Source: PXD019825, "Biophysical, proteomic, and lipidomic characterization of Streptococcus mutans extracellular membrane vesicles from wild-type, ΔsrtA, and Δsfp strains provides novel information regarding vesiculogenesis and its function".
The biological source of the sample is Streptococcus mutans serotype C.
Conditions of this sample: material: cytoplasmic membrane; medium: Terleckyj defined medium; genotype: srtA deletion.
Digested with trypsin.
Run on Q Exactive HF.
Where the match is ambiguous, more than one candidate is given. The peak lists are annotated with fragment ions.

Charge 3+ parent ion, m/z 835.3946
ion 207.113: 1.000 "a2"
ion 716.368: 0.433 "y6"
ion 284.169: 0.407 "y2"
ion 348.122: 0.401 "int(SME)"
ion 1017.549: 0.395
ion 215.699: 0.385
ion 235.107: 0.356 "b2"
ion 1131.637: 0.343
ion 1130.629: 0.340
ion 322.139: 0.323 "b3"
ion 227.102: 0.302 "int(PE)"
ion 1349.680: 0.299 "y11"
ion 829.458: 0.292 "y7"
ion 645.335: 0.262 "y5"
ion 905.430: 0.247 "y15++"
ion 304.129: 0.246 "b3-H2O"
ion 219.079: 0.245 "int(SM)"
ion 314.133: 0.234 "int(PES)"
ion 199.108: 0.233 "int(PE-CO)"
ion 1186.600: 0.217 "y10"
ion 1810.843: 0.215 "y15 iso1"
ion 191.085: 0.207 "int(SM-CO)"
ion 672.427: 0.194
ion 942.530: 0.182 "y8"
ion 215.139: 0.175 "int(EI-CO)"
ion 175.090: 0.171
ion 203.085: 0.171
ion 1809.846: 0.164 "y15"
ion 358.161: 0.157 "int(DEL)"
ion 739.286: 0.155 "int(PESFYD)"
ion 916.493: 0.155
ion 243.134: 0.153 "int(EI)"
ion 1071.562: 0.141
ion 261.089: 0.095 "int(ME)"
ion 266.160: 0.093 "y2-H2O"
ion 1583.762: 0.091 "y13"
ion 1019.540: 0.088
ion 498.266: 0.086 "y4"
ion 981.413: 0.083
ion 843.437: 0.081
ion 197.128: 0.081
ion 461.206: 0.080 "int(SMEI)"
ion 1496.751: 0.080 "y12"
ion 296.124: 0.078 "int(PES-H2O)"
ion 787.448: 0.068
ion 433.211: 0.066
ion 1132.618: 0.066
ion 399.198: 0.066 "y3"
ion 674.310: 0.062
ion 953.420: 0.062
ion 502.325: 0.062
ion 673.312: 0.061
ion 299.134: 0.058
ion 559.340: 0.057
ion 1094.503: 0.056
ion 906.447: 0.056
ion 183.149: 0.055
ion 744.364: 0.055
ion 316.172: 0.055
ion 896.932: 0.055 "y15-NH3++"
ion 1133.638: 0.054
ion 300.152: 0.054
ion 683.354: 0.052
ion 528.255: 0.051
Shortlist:
#1 SFSMEIPESFYDELIAFVDHK	almost certain
Precursor neutral mass: 2503.162 Da
Likely co-fragmented peptide: AMLEDIAVLTGGTVITEDLGLELK (3+, m/z 834.45): 203.085 [b2] | 559.340 [y5] | 672.427 [y6] | 787.448 [y7] | 916.493 [y8] | 1017.549 [y9] | 1130.629 [y10]